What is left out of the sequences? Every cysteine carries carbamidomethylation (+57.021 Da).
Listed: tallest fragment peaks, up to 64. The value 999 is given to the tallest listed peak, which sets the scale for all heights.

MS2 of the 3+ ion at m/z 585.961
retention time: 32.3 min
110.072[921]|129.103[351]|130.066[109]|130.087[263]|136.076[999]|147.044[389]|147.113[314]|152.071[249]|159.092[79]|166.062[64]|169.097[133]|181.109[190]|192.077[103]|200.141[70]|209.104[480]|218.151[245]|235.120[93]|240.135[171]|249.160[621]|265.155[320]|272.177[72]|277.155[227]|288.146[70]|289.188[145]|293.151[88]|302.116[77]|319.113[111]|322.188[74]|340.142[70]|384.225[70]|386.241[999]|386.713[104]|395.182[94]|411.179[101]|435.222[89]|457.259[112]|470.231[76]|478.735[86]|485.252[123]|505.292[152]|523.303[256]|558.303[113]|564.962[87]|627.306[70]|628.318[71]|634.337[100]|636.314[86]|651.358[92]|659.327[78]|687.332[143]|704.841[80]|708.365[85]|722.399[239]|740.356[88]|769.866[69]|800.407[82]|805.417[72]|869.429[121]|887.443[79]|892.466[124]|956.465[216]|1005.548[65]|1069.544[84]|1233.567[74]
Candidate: YLAHW[Oxidation]LSM[Oxidation]AQHPAAK, probability 70%
Precursor neutral mass: 1754.861 Da
Peak identities:
110.072	H immonium
129.103	y1-H2O
130.087	y1-NH3
136.076	Y immonium
147.113	y1
159.092	W immonium
169.097	PA internal
181.109	AH-CO internal
200.141	y2-H2O
209.104	AH internal
218.151	y2
235.120	HP internal
240.135	PAA internal
249.160	a2
277.155	b2
289.188	y3
322.188	LAH internal
340.142	HW[Oxidation] internal
386.241	y4
411.179	AHW[Oxidation] internal
435.222	y8^2
457.259	a4
470.231	y12^3
478.735	y9^2
485.252	b4
523.303	y5
627.306	y11-H2O^2
634.337	y6-NH3
636.314	y11^2
651.358	y6
659.327	a5
687.332	b5
704.841	y12^2
708.365	y13-CH4SO^2
722.399	y7
740.356	y13^2
769.866	b13^2
800.407	b6
869.429	y8
887.443	b7
892.466	y9-CH4SO
956.465	y9
1005.548	y10-CH4SO
1069.544	y10
1233.567	b10

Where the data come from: The sample was sourced from Homo sapiens. Cleavage enzyme: trypsin. Run on Q Exactive, fragmented with HCD.